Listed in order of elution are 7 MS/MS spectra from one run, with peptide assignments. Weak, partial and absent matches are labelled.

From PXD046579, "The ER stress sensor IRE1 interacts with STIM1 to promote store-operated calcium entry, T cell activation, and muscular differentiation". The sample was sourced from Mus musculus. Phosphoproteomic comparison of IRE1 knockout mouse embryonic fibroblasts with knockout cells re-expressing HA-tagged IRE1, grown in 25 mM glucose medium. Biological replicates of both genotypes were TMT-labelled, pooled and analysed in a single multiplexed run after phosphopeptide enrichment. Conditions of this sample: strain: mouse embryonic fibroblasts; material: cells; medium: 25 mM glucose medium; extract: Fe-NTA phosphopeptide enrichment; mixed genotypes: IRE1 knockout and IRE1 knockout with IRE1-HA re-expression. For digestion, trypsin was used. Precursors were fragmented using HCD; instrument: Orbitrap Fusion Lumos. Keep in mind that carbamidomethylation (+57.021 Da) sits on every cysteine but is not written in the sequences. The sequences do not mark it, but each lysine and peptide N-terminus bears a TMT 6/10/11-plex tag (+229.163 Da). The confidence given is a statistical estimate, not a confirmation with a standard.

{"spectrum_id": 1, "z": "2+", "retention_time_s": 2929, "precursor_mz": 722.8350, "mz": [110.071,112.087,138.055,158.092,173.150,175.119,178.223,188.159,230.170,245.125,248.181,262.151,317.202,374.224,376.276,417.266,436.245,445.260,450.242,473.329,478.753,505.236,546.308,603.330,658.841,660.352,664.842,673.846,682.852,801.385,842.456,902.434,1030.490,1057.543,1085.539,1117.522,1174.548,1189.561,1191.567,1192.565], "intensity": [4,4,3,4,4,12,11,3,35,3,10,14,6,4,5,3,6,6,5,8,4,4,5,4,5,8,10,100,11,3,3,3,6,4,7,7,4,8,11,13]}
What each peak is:
- 175.119: y1 +R
- 262.151: y2 +S
- 505.236: y5 +GGE
- 317.202: b1 +S
- 374.224: b2 +G
- 445.260: b3 +A
- 546.308: b4 +T
- 603.330: b5 +G
- 660.352: b6 +G
- 158.092: y1-NH3
- 245.125: y2-NH3
- 801.385: y9-H3PO4
- 902.434: y10-H3PO4
- 1030.490: y12-H3PO4
- 842.456: b8-H3PO4
- 1085.539: b11-H3PO4
- 417.266: a3
- 673.846: prec-H3PO4^2
- 112.087: imm(R-NH3)
- 230.170: intact tag
Putative peptide: SGATGGLS(+79.97)GGESR
Assignment confidence: very strong, 99%
Runners-up: none
Mods: phosphorylation on S8
Cleavages seen: 9 of 12
Neutral mass: 1443.655 Da
Order taken from the database: L7-S8, G9-E11

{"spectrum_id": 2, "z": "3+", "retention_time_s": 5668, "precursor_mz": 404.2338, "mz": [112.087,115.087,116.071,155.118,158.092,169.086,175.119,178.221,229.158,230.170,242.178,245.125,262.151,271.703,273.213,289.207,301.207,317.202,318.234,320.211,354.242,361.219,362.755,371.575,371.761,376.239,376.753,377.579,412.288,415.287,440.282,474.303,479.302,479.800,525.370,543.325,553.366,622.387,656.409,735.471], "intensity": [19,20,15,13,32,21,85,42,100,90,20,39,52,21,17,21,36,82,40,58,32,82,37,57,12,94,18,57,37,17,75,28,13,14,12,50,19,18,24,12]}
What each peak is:
- 175.119: y1 +R
- 262.151: y2 +S
- 361.219: y3 +V
- 474.303: y4 +L
- 301.207: b1 +A
- 229.158: b2^2 +R
- 158.092: y1-NH3
- 245.125: y2-NH3
- 543.325: y5-H3PO4
- 656.409: y6-H3PO4
- 440.282: b2-NH3
- 553.366: b3-NH3
- 320.211: b4-H3PO4^2
- 376.753: b5-H3PO4^2
- 273.213: a1
- 371.575: prec-H3PO4^3
- 112.087: imm(R-NH3)
- 230.170: intact tag
Putative peptide: ARLS(+79.97)LVSR
Assignment confidence: very strong, 99%
Runners-up: none
Mods: phosphorylation on S4
Cleavages seen: 6 of 7
Neutral mass: 1209.680 Da
Order taken from the database: L3-S4

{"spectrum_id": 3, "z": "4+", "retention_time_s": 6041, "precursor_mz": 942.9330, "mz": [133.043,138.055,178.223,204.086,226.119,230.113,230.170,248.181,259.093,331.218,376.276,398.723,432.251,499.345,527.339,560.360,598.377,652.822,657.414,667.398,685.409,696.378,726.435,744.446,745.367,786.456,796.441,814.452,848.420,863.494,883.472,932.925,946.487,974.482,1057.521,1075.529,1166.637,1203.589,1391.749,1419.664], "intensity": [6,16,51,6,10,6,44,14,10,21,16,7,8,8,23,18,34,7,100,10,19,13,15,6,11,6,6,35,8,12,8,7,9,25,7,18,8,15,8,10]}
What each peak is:
- 376.276: y1 +K
- 560.360: y3 +PS
- 657.414: y4 +P
- 745.367: y11^2
- 932.925: y15^2
- 331.218: b1 +T
- 527.339: b3 +PV
- 598.377: b4 +A
- 685.409: b5 +S
- 814.452: b6 +E
- 974.482: b7 +C
- 1075.529: b8 +T
- 1203.589: b9 +Q
- 1419.664: b11 +TD
- 726.435: y5-H3PO4
- 863.494: y6-H3PO4
- 432.251: y6-H3PO4^2
- 1166.637: y9-H3PO4
- 1391.749: y11-H3PO4
- 696.378: y11-H3PO4^2
- 848.420: y14-H3PO4^2
- 667.398: b5-H2O
- 796.441: b6-H2O
- 1057.521: b8-H2O
- 499.345: a3
- 786.456: a6
- 946.487: a7
- 226.119: PQ internal
- 230.113: TQ internal
- 259.093: EE internal
- 133.043: imm(C(cam))
- 230.170: intact tag
Putative peptide: TPVASECTQTDGAEEVAGSCPQTTTHS(+79.97)PPSK
Assignment confidence: very strong, 98%
Runners-up: none
Mods: phosphorylation on S27
Cleavages seen: 14 of 30
Neutral mass: 3767.703 Da
Order taken from the database: P2-V3, T10-D11, G12-V16, A17-C20, P21-S27, P29-S30

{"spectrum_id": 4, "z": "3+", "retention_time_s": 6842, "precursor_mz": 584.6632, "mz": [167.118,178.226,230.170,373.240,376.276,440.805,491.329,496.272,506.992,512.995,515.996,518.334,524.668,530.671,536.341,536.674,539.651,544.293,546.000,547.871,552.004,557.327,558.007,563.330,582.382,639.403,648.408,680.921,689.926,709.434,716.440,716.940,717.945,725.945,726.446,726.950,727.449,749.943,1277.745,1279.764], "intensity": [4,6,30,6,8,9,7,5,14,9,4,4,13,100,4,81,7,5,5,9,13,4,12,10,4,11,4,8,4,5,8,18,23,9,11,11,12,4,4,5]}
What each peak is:
- 376.276: y1 +K
- 440.805: y3^2 +FK
- 491.329: y4^2 +T
- 547.871: y5^2 +L
- 582.382: y6-H3PO4^2
- 639.403: y7-H3PO4^2
- 552.004: prec-H3PO4^3
- 563.330: prec-CH4SO^3
- 230.170: intact tag
Putative peptide: M(+15.99)NS(+79.97)LTFKK
Assignment confidence: strong, 90%
Runners-up: none
Mods: oxidation on M1 and phosphorylation on S3
Cleavages seen: 4 of 7
Neutral mass: 1750.968 Da
Order taken from the database: M1-S3, F6-K7

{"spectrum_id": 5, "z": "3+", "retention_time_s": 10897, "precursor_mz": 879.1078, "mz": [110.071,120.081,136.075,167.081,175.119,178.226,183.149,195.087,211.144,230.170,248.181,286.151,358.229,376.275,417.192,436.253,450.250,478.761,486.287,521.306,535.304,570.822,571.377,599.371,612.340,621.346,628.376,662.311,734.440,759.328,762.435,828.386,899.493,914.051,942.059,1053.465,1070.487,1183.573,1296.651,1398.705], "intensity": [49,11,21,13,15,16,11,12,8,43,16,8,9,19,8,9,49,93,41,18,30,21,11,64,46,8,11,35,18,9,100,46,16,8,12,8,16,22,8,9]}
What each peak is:
- 175.119: y1 +R
- 662.311: y5
- 358.229: b1 +Q
- 486.287: b3 +GA
- 599.371: b4 +I
- 762.435: b5 +Y
- 899.493: b6 +H
- 450.250: b6^2
- 478.761: b7^2 +G
- 535.304: b8^2 +L
- 570.822: b9^2 +A
- 621.346: b10^2 +T
- 286.151: y2-NH3
- 417.192: y3-NH3
- 828.386: y7-H3PO4
- 1070.487: y9-H3PO4
- 1183.573: y10-H3PO4
- 1296.651: y11-H3PO4
- 612.340: b10-H2O^2
- 571.377: a4
- 734.440: a5
- 195.087: HG internal
- 110.071: imm(H)
- 136.075: imm(Y)
- 230.170: intact tag
Putative peptide: QGAIYHGLATLLNQPS(+79.97)PMMQR
Assignment confidence: very strong, 99%
Runners-up: none
Mods: phosphorylation on S16
Cleavages seen: 11 of 20
Neutral mass: 2634.302 Da
Order taken from the database: G2-A3, L11-S16, P17-Q20

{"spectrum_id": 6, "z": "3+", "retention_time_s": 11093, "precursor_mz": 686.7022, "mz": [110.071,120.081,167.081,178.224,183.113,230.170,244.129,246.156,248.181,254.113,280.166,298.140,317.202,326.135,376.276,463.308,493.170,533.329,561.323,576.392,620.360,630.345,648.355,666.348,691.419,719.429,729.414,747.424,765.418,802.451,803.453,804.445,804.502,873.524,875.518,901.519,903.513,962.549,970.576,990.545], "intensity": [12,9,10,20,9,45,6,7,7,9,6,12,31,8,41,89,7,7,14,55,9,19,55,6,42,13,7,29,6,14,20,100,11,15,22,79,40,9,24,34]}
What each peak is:
- 376.276: y1 +K
- 463.308: y2 +S
- 576.392: y3 +L
- 691.419: y4 +D
- 804.502: y5 +L
- 317.202: b1 +S
- 561.323: b3 +PF
- 648.355: b4 +S
- 747.424: b5 +V
- 804.445: b6 +G
- 903.513: b7 +V
- 990.545: b8 +S
- 873.524: y6-H3PO4
- 970.576: y7-H3PO4
- 630.345: b4-H2O
- 729.414: b5-H2O
- 533.329: a3
- 620.360: a4
- 719.429: a5
- 875.518: a7
- 962.549: a8
- 244.129: SVG internal
- 493.170: PS(+79.97)LD internal
- 120.081: imm(F)
- 230.170: intact tag
Putative peptide: SPFSVGVSPS(+79.97)LDLSK
Assignment confidence: very strong, 98%
Runners-up: none
Mods: phosphorylation on S10
Cleavages seen: 12 of 14
Neutral mass: 2057.085 Da
Order taken from the database: P2-F3, P9-S10

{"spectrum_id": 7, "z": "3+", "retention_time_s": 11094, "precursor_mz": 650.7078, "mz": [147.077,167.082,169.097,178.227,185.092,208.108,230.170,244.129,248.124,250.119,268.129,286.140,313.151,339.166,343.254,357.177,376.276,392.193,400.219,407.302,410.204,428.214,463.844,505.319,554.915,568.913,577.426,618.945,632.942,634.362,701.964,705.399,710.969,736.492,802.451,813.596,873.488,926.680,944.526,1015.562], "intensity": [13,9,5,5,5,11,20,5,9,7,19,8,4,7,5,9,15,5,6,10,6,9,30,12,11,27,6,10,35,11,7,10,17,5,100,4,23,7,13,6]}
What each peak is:
- 147.077: y1 +Q
- 248.124: y2 +T
- 343.254: b1 +L
- 813.596: b3 +LK
- 407.302: b3^2
- 926.680: b4 +L
- 463.844: b4^2
- 568.913: b6^2 +PL
- 632.942: b7^2 +Q
- 710.969: b9-H3PO4^2
- 268.129: PST-H2O internal
- 286.140: PST internal
- 230.170: intact tag
Putative peptide: LLKLPLQSS(+79.97)PSTQ
Assignment confidence: moderate, 80%
Runners-up: LLKLPLQS(+79.97)SPSTQ (very weak, 15%)
Same sequence; the site is what is uncertain.
Neutral mass: 1949.102 Da